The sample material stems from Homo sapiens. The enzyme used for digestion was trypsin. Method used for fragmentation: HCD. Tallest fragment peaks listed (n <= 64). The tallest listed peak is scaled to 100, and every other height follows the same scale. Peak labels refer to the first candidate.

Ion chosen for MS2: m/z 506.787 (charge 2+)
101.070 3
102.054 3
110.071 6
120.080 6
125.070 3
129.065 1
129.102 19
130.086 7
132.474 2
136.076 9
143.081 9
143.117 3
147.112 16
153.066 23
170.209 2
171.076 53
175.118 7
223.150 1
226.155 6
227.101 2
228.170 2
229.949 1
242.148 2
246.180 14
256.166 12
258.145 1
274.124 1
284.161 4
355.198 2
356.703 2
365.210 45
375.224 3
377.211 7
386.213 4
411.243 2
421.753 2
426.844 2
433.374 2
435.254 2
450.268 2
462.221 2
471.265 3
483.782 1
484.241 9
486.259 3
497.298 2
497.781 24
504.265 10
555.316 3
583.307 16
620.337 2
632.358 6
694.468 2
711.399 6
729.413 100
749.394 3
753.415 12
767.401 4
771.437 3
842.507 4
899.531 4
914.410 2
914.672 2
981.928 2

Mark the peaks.
147.112	y1 +K
246.180	y2 +V
375.224	y3 +E
504.265	y4 +E
632.358	y5 +K
729.413	y6 +P
365.210	y6++
842.507	y7 +I
421.753	y7++
899.531	y8 +G
450.268	y8++
171.076	b2 +[+42.0106]-AG
284.161	b3 +I
767.401	b7
129.102	y1-H2O
130.086	y1-NH3
228.170	y2-H2O
486.259	y4-H2O
711.399	y6-H2O
153.066	b2-H2O
620.337	b6-H2O
143.081	a2
256.166	a3
497.781	parent-H2O++
226.155	internal PK
258.145	internal KE
355.198	internal PKE
484.241	internal PKEE
583.307	internal PKEEV
102.054	immonium E

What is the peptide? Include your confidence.
[+42.0106]-AGIPKEEVK
Confidence in the match: 99%
Other candidates: none

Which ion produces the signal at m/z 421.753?
m/z 421.753 is labelled y7++, which refers to the last 7 residues (IPKEEVK), charge 2+.

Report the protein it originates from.
Acetyl-CoA acetyltransferase, mitochondrial (ACAT1, P24752), residues 79 to 87.